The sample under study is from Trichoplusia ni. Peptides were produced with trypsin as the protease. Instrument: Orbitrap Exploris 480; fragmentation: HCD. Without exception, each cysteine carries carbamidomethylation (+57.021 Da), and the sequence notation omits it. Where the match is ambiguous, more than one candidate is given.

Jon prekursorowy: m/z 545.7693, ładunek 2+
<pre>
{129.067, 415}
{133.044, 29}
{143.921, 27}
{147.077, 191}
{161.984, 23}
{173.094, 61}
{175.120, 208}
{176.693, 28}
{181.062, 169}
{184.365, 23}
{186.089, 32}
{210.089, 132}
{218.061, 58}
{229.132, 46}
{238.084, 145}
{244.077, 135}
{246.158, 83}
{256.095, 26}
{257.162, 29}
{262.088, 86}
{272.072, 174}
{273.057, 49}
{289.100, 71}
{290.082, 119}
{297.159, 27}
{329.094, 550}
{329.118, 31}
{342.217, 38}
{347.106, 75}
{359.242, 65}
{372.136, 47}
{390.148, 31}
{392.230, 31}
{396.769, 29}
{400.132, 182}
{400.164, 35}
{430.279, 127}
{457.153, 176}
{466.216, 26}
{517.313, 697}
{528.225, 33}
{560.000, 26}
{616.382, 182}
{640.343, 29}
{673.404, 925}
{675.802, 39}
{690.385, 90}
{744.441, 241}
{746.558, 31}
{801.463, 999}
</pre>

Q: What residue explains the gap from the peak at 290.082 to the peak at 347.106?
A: Gap: 57.024 | Match: glycine (G) | Residue mass: 57.021

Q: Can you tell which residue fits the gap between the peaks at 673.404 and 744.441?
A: Difference 71.037, in line with alanine (A) (residue mass 71.037).

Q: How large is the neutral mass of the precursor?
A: Computed: 1089.524 Da. Method: (m/z − 1.00728) × 2.

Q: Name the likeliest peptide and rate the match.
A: ECGAGVSALAR 99%

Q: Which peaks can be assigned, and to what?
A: 129.067 internal GA; 133.044 imm. C(cam); 175.120 y1; 186.089 internal GAG; 218.061 internal CG; 229.132 y2-NH3; 246.158 y2; 262.088 a2; 272.072 b2-H2O; 289.100 internal CGA; 290.082 b2; 329.094 b3-H2O; 342.217 y3-NH3; 347.106 b3; 359.242 y3; 392.230 y9-H2O++; 400.132 b4-H2O; 430.279 y4; 457.153 b5-H2O; 517.313 y5; 616.382 y6; 673.404 y7; 744.441 y8; 801.463 y9

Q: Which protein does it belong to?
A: Talin-1 isoform X1 (LOC113499982, A0A7E5W6Y1), residues 1677 to 1687.